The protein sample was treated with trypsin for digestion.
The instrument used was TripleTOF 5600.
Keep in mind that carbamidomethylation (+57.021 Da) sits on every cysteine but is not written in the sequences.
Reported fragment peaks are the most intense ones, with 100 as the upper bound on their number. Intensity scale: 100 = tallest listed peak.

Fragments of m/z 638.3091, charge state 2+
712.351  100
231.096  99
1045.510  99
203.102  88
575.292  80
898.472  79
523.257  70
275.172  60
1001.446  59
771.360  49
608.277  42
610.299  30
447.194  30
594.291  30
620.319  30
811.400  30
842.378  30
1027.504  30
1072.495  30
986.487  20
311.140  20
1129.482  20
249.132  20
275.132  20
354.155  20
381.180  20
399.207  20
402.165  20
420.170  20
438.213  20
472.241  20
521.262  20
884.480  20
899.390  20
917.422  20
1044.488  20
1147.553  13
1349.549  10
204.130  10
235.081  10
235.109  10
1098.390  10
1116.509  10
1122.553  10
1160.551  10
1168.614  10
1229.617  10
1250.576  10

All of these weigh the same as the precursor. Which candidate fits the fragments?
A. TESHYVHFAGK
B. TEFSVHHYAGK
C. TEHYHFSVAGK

B, that is, TEFSVHHYAGK. How many b and y ions does each candidate match? 6 for A, 8 for B and 6 for C.

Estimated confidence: secure, 99%
Assigned peaks:
a2 203.102
b2 231.096
int FS 235.109
y3 275.172
b4-H2O 447.194
y9++ 523.257
y5 575.292
y6 712.351
b8 1001.446
y9-H2O 1027.504
a9 1044.488
y9 1045.510
b9 1072.495